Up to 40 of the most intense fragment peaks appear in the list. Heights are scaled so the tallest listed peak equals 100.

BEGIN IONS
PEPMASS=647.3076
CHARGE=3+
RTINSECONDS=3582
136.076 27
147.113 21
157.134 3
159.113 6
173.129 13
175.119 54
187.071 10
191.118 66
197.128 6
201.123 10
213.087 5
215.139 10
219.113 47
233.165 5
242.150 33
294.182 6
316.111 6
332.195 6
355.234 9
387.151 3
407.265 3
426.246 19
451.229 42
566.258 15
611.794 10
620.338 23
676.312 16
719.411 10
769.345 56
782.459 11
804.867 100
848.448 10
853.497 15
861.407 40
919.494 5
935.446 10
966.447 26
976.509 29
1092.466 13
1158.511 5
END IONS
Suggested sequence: AFIAGEEISANRDDFER (very strong)
Molecular formula: C83H126N24O30
Theoretical neutral mass: 1938.9072 Da
Error: -3.2 ppm
Intensity explained: 67%
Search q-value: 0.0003
Precursor neutral mass: 1938.901 Da
Stretches of unproven order: A1-F2, G5-E6, I8-D13, F15-E16
Peak identities: y1 (175.12); y3 (451.23); y4 (566.26); y10^2 (611.79); y11^2 (676.31); y13^2 (769.35); y14^2 (804.87); y15^2 (861.41); b2 (219.11); b3 (332.20); y9-17 (1092.47); a2 (191.12); IS-28 internal (173.13); GE internal (187.07); IS internal (201.12); IAG internal (242.15); GEE internal (316.11); AGEE internal (387.15)

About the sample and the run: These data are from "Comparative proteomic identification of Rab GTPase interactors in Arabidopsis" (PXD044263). This sample is of Arabidopsis thaliana origin. Recorded for this sample: strain: Col-0; material: roots; treatment: naphthyl acetic acid; dose: 5 µM; time: 3 days after treatment (17 days growth); medium: 0.3x Murashige and Skoog, 1% sucrose, liquid; extract: anti-GFP co-immunoprecipitation of crosslinked microsomes. Protease: trypsin. The mass spectrometer was Q Exactive.